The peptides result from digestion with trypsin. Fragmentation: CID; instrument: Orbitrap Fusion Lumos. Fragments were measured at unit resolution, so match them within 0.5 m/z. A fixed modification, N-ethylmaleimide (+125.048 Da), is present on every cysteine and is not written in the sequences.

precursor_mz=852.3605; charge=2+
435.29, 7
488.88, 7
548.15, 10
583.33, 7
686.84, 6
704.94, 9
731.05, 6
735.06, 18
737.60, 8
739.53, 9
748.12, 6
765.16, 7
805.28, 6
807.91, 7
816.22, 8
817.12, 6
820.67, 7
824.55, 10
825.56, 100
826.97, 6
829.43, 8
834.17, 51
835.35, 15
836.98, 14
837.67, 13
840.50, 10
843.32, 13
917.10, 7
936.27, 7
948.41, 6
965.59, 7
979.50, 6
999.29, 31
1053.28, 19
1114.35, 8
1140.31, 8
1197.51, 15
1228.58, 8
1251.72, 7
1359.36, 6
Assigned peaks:
  583.33 y4
  999.29 y8
  1114.35 y9
  1228.58 y10
  1359.36 y11
  704.94 b6
  917.10 b8
  843.32 prec-H2O++
Proposed peptide: TGWMNDPN(+0.98)GFSWYK
Estimated confidence: favoured, 80%
Alternative assignments: something unlisted, outside chance, 20%